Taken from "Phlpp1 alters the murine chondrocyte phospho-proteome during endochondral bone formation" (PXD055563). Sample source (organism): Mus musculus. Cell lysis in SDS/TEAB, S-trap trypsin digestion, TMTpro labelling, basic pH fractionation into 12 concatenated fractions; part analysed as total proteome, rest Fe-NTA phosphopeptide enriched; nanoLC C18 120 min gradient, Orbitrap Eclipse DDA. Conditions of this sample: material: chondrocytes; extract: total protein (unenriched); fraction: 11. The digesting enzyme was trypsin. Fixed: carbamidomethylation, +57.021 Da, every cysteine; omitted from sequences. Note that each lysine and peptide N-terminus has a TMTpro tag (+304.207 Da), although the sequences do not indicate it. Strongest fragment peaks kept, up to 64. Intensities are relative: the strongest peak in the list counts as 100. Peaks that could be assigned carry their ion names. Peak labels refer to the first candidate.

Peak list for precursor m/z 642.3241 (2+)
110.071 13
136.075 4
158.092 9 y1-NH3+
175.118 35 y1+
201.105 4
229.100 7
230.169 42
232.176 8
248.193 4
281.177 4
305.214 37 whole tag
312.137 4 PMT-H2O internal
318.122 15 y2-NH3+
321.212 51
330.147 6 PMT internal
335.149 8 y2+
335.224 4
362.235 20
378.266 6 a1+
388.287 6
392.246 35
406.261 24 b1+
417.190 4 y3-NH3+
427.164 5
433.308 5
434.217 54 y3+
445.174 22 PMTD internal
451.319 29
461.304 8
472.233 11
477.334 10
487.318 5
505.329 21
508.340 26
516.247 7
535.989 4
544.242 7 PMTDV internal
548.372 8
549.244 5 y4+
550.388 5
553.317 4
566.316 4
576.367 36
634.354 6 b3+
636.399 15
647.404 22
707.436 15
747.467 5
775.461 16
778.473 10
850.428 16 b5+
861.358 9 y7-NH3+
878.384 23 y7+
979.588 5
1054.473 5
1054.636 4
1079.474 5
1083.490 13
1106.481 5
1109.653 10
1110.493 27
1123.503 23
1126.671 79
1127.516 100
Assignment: TPMTDVCR, almost certain
Modifications: only the fixed ones; Calculated mass: 1282.6334 Da; Mass error: +0.2 ppm; Bonds covered: 6 of 7; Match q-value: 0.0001; Protein match: Laminin subunit beta-1 (Lamb1, P02469); Residues: 749-756; Organism: Mus musculus; Order taken from the database: P2-M3